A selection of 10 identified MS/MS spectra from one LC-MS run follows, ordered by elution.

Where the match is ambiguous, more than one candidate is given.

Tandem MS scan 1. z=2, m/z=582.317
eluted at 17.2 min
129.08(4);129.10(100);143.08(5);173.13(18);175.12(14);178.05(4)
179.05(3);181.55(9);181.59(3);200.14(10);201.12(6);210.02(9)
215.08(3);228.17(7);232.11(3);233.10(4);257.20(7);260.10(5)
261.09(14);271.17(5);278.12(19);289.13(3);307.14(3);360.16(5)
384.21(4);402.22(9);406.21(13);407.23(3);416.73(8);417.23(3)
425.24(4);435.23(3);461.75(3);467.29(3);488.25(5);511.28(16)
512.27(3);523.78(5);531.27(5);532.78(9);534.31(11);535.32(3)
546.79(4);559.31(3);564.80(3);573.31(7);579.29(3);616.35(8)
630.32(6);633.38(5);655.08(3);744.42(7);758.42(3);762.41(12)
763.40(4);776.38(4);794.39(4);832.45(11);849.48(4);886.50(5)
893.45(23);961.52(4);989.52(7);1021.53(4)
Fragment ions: 278.12 -> y2 +C(cam)V; 406.21 -> y3 +K; 534.31 -> y4 +K; 633.38 -> y5 +V; 762.41 -> y6 +E; 893.45 -> y7 +M; 1021.53 -> y8 +K; 511.28 -> y8++; 546.79 -> y9++ +A; 143.08 -> b2 +AA; 271.17 -> b3 +K; 402.22 -> b4 +M; 630.32 -> b6 +EV; 758.42 -> b7 +K; 886.50 -> b8 +K; 523.78 -> b9++ +C(cam); 260.10 -> y2-H2O; 616.35 -> y5-NH3; 744.42 -> y6-H2O; 384.21 -> b4-H2O; 573.31 -> p-H2O++; 360.16 -> internal MEV; 417.23 -> internal KKC(cam); 488.25 -> internal KMEV
ID: AAKMEVKKC(cam)V (99%)
Elemental formula: C49H90N14O14S2; Share of listed intensity explained: 37%

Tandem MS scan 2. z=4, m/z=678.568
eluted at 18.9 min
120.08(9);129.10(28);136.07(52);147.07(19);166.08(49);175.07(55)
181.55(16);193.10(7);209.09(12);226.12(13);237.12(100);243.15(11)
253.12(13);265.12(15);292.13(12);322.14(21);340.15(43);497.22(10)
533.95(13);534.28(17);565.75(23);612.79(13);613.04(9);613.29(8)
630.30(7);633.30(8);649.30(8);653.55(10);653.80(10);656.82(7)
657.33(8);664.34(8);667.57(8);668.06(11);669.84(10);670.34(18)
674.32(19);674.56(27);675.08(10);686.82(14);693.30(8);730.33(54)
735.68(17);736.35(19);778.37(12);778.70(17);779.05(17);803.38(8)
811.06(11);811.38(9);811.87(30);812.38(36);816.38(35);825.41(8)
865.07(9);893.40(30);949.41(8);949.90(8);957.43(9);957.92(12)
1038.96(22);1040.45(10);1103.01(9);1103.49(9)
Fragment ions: 497.22 -> y8++; 565.75 -> y9++ +H; 686.82 -> y11++ +NK; 730.33 -> y12++ +S; 811.87 -> y13++ +Y; 893.40 -> y14++ +Y; 957.43 -> y15++ +Q; 1038.96 -> y16++ +Y; 1103.01 -> y17++ +K; 735.68 -> y17+++; 778.37 -> y18+++ +K; 816.38 -> y19+++ +N; 265.12 -> b2 +TY; 237.12 -> a2; 674.32 -> p-NH3++++; 136.07 -> imm(Y); 812.38 -> y13++ iso1
ID: TYNKKYQYYSNKHC(cam)RGSTPRC(cam) (99%)
Elemental formula: C116H175N37O35S2; Share of listed intensity explained: 42%

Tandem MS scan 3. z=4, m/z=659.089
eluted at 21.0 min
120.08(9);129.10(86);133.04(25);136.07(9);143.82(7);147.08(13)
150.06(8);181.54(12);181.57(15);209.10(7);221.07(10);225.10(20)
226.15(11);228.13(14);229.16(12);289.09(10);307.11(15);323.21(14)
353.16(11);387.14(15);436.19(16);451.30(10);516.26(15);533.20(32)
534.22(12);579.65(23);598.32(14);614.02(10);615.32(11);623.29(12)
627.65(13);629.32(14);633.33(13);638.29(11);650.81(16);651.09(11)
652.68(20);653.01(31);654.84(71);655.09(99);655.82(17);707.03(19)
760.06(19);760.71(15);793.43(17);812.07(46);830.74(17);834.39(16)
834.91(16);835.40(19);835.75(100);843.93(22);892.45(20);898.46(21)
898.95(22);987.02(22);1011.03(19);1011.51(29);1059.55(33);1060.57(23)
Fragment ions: 147.08 -> y1 +Q; 307.11 -> y2 +C(cam); 533.20 -> y4 +PE; 834.39 -> y13++; 898.46 -> y14++ +K; 1011.03 -> y16++ +PK; 1059.55 -> y17++ +P; 760.06 -> y18+++ +C(cam); 812.07 -> y20+++ +GV; 835.75 -> y21+++ +A; 516.26 -> b5; 987.02 -> b17++; 120.08 -> b3-H2O++; 654.84 -> p-NH3++++; 228.13 -> internal AGV; 323.21 -> internal PPK; 133.04 -> imm(C(cam)); 136.07 -> imm(Y); 655.09 -> p-NH3++++ iso1
ID: KAGVC(cam)PPKKSAQC(cam)LRYKKPEC(cam)Q (99%)
Elemental formula: C112H189N35O32S3; Share of listed intensity explained: 46%

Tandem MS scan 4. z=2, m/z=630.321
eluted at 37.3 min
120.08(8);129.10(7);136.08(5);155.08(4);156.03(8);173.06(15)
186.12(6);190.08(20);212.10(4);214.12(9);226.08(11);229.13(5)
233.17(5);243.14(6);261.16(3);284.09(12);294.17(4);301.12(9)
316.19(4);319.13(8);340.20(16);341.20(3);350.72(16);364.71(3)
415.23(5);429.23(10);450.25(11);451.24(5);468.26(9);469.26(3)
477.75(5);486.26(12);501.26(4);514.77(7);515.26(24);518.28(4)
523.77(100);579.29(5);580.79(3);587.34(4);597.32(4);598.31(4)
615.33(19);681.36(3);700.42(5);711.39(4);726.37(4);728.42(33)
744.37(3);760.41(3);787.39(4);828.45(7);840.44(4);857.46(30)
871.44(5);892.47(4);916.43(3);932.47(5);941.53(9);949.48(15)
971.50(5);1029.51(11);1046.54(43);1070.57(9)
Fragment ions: 190.08 -> y2 +NG; 319.13 -> y3 +E; 579.29 -> y5 +FI; 892.47 -> y8 +GKQ; 949.48 -> y9 +G; 1046.54 -> y10 +P; 523.77 -> y10++; 214.12 -> b3 +GGV; 681.36 -> b8; 828.45 -> b9 +F; 941.53 -> b10 +I; 1070.57 -> b11 +E; 173.06 -> y2-NH3; 301.12 -> y3-H2O; 932.47 -> y9-NH3; 1029.51 -> y10-NH3; 514.77 -> y10-H2O++; 515.26 -> y10-NH3++; 186.12 -> a3; 155.08 -> internal PG; 212.10 -> internal PGG; 233.17 -> internal FI-CO; 261.16 -> internal FI; 340.20 -> internal PGGK; 468.26 -> internal PGGKQ; 615.33 -> internal PGGKQF; 120.08 -> imm(F)
ID: GGVPGGKQFIENG (99%)
Elemental formula: C55H86N16O18; Share of listed intensity explained: 59%

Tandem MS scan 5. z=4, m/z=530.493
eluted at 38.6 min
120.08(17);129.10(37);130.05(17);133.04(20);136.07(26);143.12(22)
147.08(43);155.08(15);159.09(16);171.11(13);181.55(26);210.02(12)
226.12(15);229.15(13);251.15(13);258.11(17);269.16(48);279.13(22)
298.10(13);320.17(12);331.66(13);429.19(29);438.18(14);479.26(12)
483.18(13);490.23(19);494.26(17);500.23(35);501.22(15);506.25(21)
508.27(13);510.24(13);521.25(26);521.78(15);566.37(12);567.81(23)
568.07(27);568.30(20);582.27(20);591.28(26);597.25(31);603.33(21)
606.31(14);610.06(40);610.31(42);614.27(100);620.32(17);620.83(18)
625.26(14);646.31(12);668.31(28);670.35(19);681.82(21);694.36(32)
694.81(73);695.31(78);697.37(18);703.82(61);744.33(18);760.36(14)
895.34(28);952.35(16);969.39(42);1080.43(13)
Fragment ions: 269.16 -> y2 +HL; 429.19 -> y3 +C(cam); 500.23 -> y4 +A; 614.27 -> y5 +N; 320.17 -> b2 +RY; 506.25 -> b3 +W; 895.34 -> b6 +C(cam)ND; 703.82 -> b12++; 251.15 -> y2-H2O; 597.25 -> y5-NH3; 694.81 -> b12-H2O++; 695.31 -> b12-NH3++; 226.12 -> internal PGA; 483.18 -> internal NAC(cam)H; 136.07 -> imm(Y); 159.09 -> imm(W)
ID: RYWC(cam)NDGKTPGAVNAC(cam)HL (90%)
Elemental formula: C90H135N29O27S2; Share of listed intensity explained: 38%

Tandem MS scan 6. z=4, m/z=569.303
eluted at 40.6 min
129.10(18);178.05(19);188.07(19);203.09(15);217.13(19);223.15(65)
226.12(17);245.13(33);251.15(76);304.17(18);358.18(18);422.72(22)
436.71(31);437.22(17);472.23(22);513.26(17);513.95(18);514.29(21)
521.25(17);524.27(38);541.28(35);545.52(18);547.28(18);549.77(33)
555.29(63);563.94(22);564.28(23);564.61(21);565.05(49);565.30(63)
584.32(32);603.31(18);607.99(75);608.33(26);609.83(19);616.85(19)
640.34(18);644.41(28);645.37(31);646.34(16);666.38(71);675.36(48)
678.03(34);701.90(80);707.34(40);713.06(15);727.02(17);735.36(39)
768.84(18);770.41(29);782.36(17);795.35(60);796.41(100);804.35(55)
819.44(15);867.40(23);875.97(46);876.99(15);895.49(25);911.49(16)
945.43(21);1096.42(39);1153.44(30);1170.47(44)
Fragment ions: 644.41 -> y5; 616.85 -> y10++; 666.38 -> y11++ +V; 701.90 -> y12++ +A; 770.41 -> y13++ +H; 513.95 -> y13+++; 875.97 -> y15++ +PN; 584.32 -> y15+++; 911.49 -> y16++ +A; 607.99 -> y16+++; 675.36 -> y18+++ +AM; 713.06 -> y19+++ +L; 251.15 -> b2 +HL; 524.27 -> b5 +AMA; 735.36 -> b7 +PN; 436.71 -> b8++ +H; 472.23 -> b9++ +A; 437.22 -> y7-NH3++; 608.33 -> y10-NH3++; 304.17 -> b3-H2O; 603.31 -> b6-H2O; 513.26 -> b10-NH3++; 223.15 -> a2; 565.05 -> p-NH3++++; 203.09 -> internal AM; 514.29 -> y13+++ iso1; 565.30 -> p-NH3++++ iso1
ID: HLAMAPNHAVVSRMDKVERL (90%)
Elemental formula: C97H164N32O27S2; Share of listed intensity explained: 48%

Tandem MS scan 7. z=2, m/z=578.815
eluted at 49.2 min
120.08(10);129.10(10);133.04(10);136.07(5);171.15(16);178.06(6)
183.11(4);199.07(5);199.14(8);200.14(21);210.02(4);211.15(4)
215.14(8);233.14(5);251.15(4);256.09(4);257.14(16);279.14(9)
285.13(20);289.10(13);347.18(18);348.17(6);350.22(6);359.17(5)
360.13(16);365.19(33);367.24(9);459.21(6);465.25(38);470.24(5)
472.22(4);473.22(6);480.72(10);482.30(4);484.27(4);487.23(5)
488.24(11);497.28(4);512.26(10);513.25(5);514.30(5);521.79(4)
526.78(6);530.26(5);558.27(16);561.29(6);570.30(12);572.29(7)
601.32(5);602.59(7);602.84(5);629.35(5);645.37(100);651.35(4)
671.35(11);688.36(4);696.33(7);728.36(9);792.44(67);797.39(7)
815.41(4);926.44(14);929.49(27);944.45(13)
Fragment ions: 279.14 -> y2 +PY; 645.37 -> y5 +PLR; 792.44 -> y6 +F; 929.49 -> y7 +H; 465.25 -> y7++; 521.79 -> y8++ +L; 365.19 -> b3 +NLH; 512.26 -> b4 +F; 347.18 -> b3-H2O; 348.17 -> b3-NH3; 200.14 -> a2; 484.27 -> a4; 570.30 -> p-NH3++; 211.15 -> internal PL; 251.15 -> internal LH; 257.14 -> internal HF-CO; 285.13 -> internal HF; 367.24 -> internal PLR; 120.08 -> imm(F); 136.07 -> imm(Y)
ID: NLHFPLRPY (99%)
Elemental formula: C56H81N15O12; Share of listed intensity explained: 57%

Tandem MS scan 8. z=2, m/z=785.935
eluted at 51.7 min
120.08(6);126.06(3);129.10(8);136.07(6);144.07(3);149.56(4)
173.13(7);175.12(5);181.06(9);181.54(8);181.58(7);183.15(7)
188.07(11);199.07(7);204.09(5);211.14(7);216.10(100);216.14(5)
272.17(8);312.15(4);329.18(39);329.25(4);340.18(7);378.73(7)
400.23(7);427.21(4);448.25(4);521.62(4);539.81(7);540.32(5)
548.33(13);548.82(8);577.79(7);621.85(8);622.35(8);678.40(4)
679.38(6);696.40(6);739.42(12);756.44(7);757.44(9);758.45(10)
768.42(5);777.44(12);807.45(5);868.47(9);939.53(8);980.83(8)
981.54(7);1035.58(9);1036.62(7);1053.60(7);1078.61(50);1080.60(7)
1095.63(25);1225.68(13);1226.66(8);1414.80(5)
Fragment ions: 175.12 -> y1 +R; 272.17 -> y2 +P; 400.23 -> y3 +Q; 756.44 -> y6 +SIR; 378.73 -> y6++; 1095.63 -> y9 +PLE; 621.85 -> y10++ +F; 678.40 -> y11++ +L; 216.10 -> b2 +SQ; 329.18 -> b3 +L; 739.42 -> y6-NH3; 868.47 -> y7-NH3; 981.54 -> y8-NH3; 1078.61 -> y9-NH3; 539.81 -> y9-NH3++; 1225.68 -> y10-NH3; 199.07 -> b2-NH3; 312.15 -> b3-NH3; 777.44 -> p-NH3++; 183.15 -> internal PL-CO; 211.14 -> internal PL; 696.40 -> internal PLESIR; 120.08 -> imm(F)
ID: SQLFPLESIRQPR (99%)
Elemental formula: C70H115N21O20; Share of listed intensity explained: 60%

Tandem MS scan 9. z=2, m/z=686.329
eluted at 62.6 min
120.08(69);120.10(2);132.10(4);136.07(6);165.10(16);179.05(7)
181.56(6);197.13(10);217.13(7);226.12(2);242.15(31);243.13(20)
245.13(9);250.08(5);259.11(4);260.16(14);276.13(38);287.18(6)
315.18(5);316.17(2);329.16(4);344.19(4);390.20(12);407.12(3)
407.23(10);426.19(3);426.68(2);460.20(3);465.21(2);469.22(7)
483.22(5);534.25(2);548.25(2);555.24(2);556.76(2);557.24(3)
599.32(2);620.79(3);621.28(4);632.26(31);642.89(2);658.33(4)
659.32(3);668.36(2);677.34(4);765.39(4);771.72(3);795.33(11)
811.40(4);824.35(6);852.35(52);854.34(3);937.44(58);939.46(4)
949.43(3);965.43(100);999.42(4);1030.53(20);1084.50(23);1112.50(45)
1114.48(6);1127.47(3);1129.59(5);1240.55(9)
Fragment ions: 132.10 -> y1 +I; 260.16 -> y2 +Q; 407.23 -> y3 +F; 329.16 -> b3 +GDR; 632.26 -> b6 +STD; 795.33 -> b7 +Y; 852.35 -> b8 +G; 426.68 -> b8++; 965.43 -> b9 +I; 483.22 -> b9++; 1112.50 -> b10 +F; 556.76 -> b10++; 1240.55 -> b11 +Q; 620.79 -> b11++; 242.15 -> y2-H2O; 243.13 -> y2-NH3; 390.20 -> y3-NH3; 548.25 -> b10-NH3++; 824.35 -> a8; 937.44 -> a9; 1084.50 -> a10; 276.13 -> internal FQ; 120.08 -> imm(F); 136.07 -> imm(Y)
ID: GDRSTDYGIFQI (99%)
Elemental formula: C60H90N16O21; Share of listed intensity explained: 74%

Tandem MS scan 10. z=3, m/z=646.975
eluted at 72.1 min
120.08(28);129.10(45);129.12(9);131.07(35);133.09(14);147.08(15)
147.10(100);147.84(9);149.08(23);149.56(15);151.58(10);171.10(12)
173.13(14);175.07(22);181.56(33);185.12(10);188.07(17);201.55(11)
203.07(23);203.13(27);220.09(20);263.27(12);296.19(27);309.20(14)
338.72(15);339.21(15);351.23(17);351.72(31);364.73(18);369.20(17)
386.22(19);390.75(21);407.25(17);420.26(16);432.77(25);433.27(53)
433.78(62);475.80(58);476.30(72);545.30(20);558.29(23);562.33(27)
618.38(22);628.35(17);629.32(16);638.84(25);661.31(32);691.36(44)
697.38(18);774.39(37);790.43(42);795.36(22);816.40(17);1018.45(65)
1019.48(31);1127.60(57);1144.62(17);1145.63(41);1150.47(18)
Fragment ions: 220.09 -> y2 +NS; 562.33 -> y5 +KTI; 691.36 -> y6 +E; 790.43 -> y7 +V; 203.07 -> b2 +DS; 774.39 -> b7; 1018.45 -> b9 +ED; 545.30 -> y5-NH3; 1019.48 -> y9-NH3; 795.36 -> b14-NH3++; 175.07 -> a2
ID: DSGC(cam)KLLEDMVEKTINS (90%)
Elemental formula: C79H135N21O31S2; Share of listed intensity explained: 22%

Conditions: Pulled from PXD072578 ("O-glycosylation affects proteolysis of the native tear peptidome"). In terms of species, the sample is from Homo sapiens. Endogenous (native) tear fluid peptides were profiled to characterise circulating O-glycopeptides and how O-glycan proximity affects proteolytic cleavage. Tear fluid from two individual donors and one pooled sample was analysed label-free without enzymatic digestion. The sample: material: tear fluid; extract: endogenous peptides (10 kDa filtrate). Data were acquired on peptides that had not been treated with a protease. How were the spectra acquired? On Orbitrap Eclipse, using HCD.